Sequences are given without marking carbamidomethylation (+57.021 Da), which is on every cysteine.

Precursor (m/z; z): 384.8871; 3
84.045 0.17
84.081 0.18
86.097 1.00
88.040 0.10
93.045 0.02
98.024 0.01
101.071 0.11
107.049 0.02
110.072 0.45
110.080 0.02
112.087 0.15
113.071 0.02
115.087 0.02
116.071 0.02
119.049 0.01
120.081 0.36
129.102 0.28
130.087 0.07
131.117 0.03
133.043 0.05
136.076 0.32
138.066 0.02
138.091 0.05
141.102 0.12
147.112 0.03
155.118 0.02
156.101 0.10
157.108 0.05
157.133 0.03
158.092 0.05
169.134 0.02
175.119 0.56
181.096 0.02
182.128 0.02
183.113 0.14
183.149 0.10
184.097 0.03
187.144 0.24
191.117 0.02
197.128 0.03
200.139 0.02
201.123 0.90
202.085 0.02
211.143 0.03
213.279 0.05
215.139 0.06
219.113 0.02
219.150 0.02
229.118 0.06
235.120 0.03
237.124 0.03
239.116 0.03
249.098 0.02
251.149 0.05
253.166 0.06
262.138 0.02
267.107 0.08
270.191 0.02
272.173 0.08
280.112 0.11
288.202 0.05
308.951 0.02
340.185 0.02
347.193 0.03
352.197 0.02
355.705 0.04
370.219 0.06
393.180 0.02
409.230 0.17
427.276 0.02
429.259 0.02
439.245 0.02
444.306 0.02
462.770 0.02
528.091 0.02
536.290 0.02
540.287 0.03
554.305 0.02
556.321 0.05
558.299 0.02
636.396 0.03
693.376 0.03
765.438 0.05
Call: DLTLHELRR 75%; another sequence or form 25%
Peak identities:
- 84.045: immonium E-H2O
- 86.097: immonium L/I
- 88.040: a_1
- 110.072: immonium H
- 112.087: immonium R-NH3
- 157.108: y_1-H2O
- 158.092: y_1-NH3
- 175.119: y_1
- 187.144: int(LT-CO)
- 197.128: int(LT-H2O)
- 201.123: a_2
- 215.139: int(LT)
- 229.118: b_2
- 239.116: int(HE-CO)
- 249.098: int(HE-H2O)
- 251.149: int(LH)
- 267.107: int(HE)
- 270.191: int(LR)
- 347.193: y_5-NH3^2
- 352.197: int(TLH)
- 355.705: y_5^2
- 427.276: y_3-NH3
- 444.306: y_3
- 462.770: y_7^2
- 536.290: int(HELR)
- 556.321: y_4-NH3
- 693.376: y_5-NH3

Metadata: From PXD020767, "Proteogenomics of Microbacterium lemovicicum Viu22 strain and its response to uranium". The sample analysed here came from Microbacterium sp. LEw-1055. Recorded for this sample: strain: Viu22. Digestion enzyme: trypsin. Analysis was carried out on Q Exactive HF.